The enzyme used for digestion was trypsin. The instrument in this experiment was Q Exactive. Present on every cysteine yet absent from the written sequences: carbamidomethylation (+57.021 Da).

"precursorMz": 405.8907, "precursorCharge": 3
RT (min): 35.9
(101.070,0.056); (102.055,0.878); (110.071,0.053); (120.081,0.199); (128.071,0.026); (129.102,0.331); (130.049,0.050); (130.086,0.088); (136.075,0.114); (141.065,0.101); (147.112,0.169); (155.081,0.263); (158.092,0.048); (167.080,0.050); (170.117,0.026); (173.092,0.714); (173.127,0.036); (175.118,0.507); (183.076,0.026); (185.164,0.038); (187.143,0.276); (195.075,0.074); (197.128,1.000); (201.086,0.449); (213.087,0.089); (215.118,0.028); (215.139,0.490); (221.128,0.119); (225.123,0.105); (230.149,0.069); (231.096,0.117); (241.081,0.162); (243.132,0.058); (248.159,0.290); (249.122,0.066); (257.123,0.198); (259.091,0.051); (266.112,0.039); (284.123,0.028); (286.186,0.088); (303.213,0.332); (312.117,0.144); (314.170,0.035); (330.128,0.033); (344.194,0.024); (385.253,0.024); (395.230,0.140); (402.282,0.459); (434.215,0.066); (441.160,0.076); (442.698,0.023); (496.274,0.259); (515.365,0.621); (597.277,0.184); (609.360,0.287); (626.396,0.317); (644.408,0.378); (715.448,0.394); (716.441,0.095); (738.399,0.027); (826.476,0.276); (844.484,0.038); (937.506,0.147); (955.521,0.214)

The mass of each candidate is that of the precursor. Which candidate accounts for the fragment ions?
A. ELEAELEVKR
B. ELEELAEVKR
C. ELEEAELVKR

Option: C; peptide: ELEEAELVKR. For the b and y ions, the match counts are 6 for A, 6 for B and 8 for C.

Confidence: 99%
Assigned peaks:
mz,ion
102.06,a1
515.37,y4
175.12,y1
215.14,a2
402.28,y3
715.45,y6
644.41,y5
303.21,y2
626.40,y5-H2O
826.48,y7-H2O
955.52,y8-H2O
241.08,internal EE-H2O
312.12,internal EEA-H2O
231.10,internal EE-CO
225.12,b2-H2O
286.19,y2-NH3
243.13,b2
259.09,internal EE
158.09,y1-NH3
844.48,y7
330.13,internal EEA
385.25,y3-NH3
Apparently also in the isolation window: AEITFTK, 2+, precursor 405.22. Ions: y1 147.11, b2 201.09, y2 248.16, b3 314.17, y3 395.23, y4 496.27, y5 609.36, y6 738.40